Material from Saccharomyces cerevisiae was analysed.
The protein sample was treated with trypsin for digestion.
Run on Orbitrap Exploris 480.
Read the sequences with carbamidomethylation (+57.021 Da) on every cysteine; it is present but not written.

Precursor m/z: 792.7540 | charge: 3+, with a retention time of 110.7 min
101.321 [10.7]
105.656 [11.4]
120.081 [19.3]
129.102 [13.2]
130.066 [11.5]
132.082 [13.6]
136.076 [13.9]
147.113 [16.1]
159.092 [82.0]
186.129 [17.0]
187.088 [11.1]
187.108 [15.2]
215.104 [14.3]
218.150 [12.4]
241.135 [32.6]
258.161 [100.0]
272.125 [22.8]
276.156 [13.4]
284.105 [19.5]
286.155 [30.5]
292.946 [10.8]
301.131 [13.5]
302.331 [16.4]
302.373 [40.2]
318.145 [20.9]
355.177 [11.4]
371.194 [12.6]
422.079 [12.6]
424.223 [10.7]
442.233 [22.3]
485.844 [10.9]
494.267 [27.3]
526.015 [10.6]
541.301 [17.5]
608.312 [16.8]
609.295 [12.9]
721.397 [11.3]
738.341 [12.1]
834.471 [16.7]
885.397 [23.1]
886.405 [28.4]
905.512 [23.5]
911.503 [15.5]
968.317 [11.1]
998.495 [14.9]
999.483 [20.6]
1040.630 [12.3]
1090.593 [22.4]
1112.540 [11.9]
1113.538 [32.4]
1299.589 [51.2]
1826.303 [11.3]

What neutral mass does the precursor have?
2375.240 Da, calculated as (m/z − 1.00728) × 3.

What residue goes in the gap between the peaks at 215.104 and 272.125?
Observed 57.021, residue mass 57.021, matched to glycine (G).

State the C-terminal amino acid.
It is lysine (K).

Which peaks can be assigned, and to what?
147.113 -> y1+ +K, 218.150 -> y2+ +A, 608.312 -> y5+ +DQF, 721.397 -> y6+ +L, 834.471 -> y7+ +L, 905.512 -> y8+ +A, 1090.593 -> y10+ +GQ, 215.104 -> b2+ +DV, 272.125 -> b3+ +G, 371.194 -> b4+ +V, 442.233 -> b5+ +A, 541.301 -> b6+ +V, 129.102 -> y1-H2O+, 424.223 -> b5-H2O+, 187.108 -> a2+, 318.145 -> internal PGY, 120.081 -> imm. F, 136.076 -> imm. Y

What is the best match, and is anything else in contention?
DVGVAVVESPGYLGQALLDQFAK (confidence 99%)

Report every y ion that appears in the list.
y1, y2, y5, y6, y7, y8 and y10.

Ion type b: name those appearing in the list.
b2, b3, b4, b5 and b6.